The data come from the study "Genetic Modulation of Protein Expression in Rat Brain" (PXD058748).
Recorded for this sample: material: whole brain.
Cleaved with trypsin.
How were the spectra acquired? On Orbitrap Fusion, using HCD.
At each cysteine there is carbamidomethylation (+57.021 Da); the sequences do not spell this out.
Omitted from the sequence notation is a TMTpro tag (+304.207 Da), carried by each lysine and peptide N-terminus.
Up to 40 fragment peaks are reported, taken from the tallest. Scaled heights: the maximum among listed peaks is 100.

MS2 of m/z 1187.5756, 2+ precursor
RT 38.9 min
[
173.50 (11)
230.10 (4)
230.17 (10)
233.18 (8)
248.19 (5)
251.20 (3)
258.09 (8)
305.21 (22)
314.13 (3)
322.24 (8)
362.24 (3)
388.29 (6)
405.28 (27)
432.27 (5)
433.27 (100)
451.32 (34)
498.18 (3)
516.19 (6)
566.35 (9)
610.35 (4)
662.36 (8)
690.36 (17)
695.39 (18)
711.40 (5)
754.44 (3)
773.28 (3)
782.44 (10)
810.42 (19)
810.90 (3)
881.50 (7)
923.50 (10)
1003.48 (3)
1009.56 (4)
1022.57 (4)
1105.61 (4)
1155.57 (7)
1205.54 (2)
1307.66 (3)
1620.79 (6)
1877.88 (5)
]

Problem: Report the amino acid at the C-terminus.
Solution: Lysine, symbol K.

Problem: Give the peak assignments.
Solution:
451.32 y1 +K
566.35 y2 +D
695.39 y3 +E
810.42 y4 +D
923.50 y5 +I
1022.57 y6 +V
433.27 b1 +Q
690.36 b3 +PC
1003.48 b6 +PSE
1205.54 b8 +SD
1105.61 y7-CH4SO
1307.66 y9-CH4SO
1620.79 y12-CH4SO
1877.88 y14-CH4SO
405.28 a1
662.36 a3
1155.57 p-CH4SO++
230.10 PC-CO internal
258.09 PC internal
314.13 PSE internal
516.19 PSESD internal
305.21 tag ion

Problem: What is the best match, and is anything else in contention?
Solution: QPCPSESDM(+15.99)VIDEDK
Confidence: very strong

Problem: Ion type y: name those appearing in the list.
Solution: y1, y2, y3, y4, y5 and y6.

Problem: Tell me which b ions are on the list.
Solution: b1, b3, b6 and b8.

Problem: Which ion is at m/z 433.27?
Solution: m/z 433.27 is b1: the first residue (Q), charge 1+.